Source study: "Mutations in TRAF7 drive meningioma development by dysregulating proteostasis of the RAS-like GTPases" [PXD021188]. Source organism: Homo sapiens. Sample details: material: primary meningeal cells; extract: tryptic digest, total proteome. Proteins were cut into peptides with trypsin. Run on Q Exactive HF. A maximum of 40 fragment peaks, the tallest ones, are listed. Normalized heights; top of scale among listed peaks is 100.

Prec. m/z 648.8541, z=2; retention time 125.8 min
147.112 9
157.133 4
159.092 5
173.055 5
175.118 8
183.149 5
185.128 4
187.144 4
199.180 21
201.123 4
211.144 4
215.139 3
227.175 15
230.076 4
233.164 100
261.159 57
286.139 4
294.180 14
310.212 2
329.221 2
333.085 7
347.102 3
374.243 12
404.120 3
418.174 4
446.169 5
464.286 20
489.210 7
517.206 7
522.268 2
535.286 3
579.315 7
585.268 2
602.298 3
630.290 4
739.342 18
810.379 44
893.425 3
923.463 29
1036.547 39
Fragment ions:
  147.112 y1 +K
  294.180 y2 +F
  464.286 y4 +GL
  579.315 y5 +D
  739.342 y6 +C(cam)
  810.379 y7 +A
  923.463 y8 +L
  1036.547 y9 +L
  261.159 b2 +FI
  374.243 b3 +L
  233.164 a2
  157.133 internal LA-CO
  173.055 internal DG
  185.128 internal LA
  199.180 internal IL-CO
  227.175 internal IL
  286.139 internal DGL
  333.085 internal C(cam)DG
  347.102 internal AC(cam)D
  404.120 internal AC(cam)DG
  446.169 internal C(cam)DGL
Likeliest peptide: FILLAC(cam)DGLFK
Probability: 99%
Competing matches: none
Molecular formula: C62H97N13O15S
Precursor mass error: -0.9 ppm
Share of listed intensity explained: 85%
Backbone bonds with an ion: 8 of 10
From protein: Integrin-linked kinase-associated serine/threonine phosphatase 2C (ILKAP, Q9H0C8)
Location: 320-330
Species: Homo sapiens
Observed mass: 1295.694 Da